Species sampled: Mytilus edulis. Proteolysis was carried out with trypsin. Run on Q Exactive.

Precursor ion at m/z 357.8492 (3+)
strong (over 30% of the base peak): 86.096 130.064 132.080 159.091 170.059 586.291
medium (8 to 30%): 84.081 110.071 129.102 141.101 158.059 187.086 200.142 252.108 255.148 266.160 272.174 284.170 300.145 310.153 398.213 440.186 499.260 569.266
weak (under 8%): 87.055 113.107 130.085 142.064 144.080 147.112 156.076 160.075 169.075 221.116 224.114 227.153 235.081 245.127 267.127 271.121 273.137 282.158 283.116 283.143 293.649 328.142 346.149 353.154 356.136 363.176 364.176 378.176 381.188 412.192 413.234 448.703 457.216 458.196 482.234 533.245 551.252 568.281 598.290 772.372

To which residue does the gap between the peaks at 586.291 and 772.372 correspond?
The peaks are 186.081 apart, matching tryptophan (W) with residue mass 186.079.

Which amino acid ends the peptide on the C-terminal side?
Lysine, written K.

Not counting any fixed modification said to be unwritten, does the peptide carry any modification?
The answer is no.

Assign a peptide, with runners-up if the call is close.
WLWSTNHK (confidence 99%)

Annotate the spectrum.
84.081: K-17 immonium, 86.096: L/I immonium, 87.055: N immonium, 110.071: H immonium, 129.102: y(1)-18, 130.085: y(1)-17, 147.112: y(1), 159.091: W immonium, 224.114: NH-28 internal, 252.108: NH internal, 266.160: y(2)-18, 272.174: a(2), 282.158: b(2)-18, 284.170: y(2), 293.649: y(5)(2+), 353.154: TNH internal, 378.176: y(6)-17(2+), 381.188: y(3)-17, 398.213: y(3), 440.186: STNH internal, 482.234: y(4)-17, 499.260: y(4), 568.281: y(5)-18, 569.266: y(5)-17, 586.291: y(5), 772.372: y(6)